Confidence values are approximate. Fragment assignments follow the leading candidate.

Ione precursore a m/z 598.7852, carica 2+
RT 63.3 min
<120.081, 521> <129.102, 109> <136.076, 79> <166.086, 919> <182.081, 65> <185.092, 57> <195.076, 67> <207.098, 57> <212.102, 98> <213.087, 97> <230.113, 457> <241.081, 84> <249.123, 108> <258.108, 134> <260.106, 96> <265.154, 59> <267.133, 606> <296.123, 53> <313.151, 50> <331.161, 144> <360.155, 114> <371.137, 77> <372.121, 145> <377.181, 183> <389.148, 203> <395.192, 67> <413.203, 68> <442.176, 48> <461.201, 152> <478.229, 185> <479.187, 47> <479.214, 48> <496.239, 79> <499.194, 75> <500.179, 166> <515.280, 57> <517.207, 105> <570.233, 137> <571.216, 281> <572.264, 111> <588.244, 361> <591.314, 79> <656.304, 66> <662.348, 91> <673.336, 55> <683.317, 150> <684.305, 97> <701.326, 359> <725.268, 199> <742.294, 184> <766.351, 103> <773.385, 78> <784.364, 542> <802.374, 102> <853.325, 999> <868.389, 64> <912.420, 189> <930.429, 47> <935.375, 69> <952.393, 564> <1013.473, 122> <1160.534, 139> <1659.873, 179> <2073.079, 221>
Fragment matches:
- 166.09: y1+
- 267.13: y2+
- 395.19: y3+
- 496.24: y4+
- 258.11: b2+
- 389.15: b3+
- 517.21: b4+
- 588.24: b5+
- 701.33: b6+
- 802.37: b7+
- 930.43: b8+
- 249.12: y2-H2O+
- 377.18: y3-H2O+
- 478.23: y4-H2O+
- 479.21: y4-NH3+
- 591.31: y5-H2O+
- 662.35: y6-H2O+
- 241.08: b2-NH3+
- 371.14: b3-H2O+
- 372.12: b3-NH3+
- 499.19: b4-H2O+
- 500.18: b4-NH3+
- 570.23: b5-H2O+
- 571.22: b5-NH3+
- 683.32: b6-H2O+
- 684.31: b6-NH3+
- 784.36: b7-H2O+
- 912.42: b8-H2O+
- 1013.47: b9-H2O+
- 230.11: a2+
- 673.34: a6+
- 260.11: internal MQ
- 313.15: internal TQT-H2O
- 331.16: internal TQT
- 120.08: imm(F)
Suggested sequence: QEMQALTQTF
Estimated probability: 0.99
Mods: none
Theoretical neutral mass: 1195.5543 Da
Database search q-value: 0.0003
Protein match: Fasciculation and elongation protein zeta-1 (FEZ1, Q99689)
Species: Homo sapiens

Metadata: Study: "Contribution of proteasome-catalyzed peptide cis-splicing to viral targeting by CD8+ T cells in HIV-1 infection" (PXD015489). Origin (species): Homo sapiens. The analysis was done without digesting the sample with a protease. Note that the instrument was Orbitrap Fusion Lumos.